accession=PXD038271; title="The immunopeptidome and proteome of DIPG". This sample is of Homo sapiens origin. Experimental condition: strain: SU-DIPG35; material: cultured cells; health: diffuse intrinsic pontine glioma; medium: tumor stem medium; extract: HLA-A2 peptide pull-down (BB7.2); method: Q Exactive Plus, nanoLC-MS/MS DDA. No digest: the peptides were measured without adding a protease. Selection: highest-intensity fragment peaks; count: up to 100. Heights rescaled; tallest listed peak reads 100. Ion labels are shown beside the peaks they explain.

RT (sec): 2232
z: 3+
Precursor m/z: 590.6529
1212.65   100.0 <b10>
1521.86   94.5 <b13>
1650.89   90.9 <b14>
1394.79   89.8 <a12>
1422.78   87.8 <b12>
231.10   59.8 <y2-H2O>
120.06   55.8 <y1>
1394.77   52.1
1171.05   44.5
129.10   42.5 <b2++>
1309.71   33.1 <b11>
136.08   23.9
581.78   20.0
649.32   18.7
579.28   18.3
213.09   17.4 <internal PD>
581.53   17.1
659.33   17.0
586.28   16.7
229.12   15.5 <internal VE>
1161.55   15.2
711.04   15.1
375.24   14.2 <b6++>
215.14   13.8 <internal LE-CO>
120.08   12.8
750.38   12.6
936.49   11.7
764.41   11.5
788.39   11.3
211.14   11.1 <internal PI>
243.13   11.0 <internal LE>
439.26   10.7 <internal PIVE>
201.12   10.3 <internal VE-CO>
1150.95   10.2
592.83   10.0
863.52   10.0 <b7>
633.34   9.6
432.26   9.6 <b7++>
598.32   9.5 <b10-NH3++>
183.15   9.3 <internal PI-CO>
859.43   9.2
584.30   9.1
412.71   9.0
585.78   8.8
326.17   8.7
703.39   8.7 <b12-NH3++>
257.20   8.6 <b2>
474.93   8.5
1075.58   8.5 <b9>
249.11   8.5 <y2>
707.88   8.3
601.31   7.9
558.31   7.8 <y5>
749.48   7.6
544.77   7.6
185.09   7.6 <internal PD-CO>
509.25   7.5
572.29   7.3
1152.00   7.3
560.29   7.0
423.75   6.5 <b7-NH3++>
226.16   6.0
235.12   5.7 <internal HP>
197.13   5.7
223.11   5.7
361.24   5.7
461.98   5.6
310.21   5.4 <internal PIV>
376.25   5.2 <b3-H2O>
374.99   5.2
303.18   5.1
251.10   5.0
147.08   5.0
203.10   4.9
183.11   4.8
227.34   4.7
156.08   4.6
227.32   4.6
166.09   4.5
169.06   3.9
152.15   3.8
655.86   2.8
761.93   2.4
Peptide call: KKHLEINPDHPIVET
Reliability: confident
PTMs: none; Elemental formula: C79H128N22O24; Precursor error: -5.8 ppm; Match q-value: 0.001; Species: Homo sapiens